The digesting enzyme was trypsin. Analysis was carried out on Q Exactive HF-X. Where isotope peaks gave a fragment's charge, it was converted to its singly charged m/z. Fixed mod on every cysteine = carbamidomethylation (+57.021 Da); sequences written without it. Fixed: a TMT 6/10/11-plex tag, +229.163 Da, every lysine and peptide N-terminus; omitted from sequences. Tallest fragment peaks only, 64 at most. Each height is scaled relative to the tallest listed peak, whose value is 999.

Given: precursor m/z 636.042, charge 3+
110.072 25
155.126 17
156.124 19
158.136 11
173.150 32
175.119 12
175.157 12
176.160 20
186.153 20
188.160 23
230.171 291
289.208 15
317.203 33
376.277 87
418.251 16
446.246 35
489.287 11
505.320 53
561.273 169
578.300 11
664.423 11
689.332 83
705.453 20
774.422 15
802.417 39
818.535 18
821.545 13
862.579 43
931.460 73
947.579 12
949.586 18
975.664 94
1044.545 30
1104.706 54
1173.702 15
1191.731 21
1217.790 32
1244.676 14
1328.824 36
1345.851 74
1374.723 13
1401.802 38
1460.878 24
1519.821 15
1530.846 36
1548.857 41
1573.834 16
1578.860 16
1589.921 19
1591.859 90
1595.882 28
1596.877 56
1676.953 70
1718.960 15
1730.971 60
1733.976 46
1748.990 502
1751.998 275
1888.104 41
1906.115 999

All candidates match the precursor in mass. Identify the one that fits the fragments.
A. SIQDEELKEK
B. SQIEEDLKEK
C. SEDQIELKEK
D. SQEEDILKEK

C
Matched b and y fragment ions: 12 for A, 10 for B, 18 for C and 10 for D.

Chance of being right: 0.99
Marked peaks: 230.171 is whole tag | 289.208 is a1 | 317.203 is b1 | 376.277 is y1 | 418.251 is a2 | 446.246 is b2 | 505.320 is y2 | 561.273 is b3 | 664.423 is y7-H2O^2+ | 689.332 is b4 | 774.422 is a5 | 802.417 is b5 | 862.579 is y3 | 931.460 is b6 | 975.664 is y4 | 1044.545 is b7 | 1104.706 is y5 | 1217.790 is y6 | 1328.824 is y7-NH3 | 1345.851 is y7 | 1401.802 is b8 | 1460.878 is y8 | 1530.846 is b9 | 1589.921 is y9 | 1906.115 is parent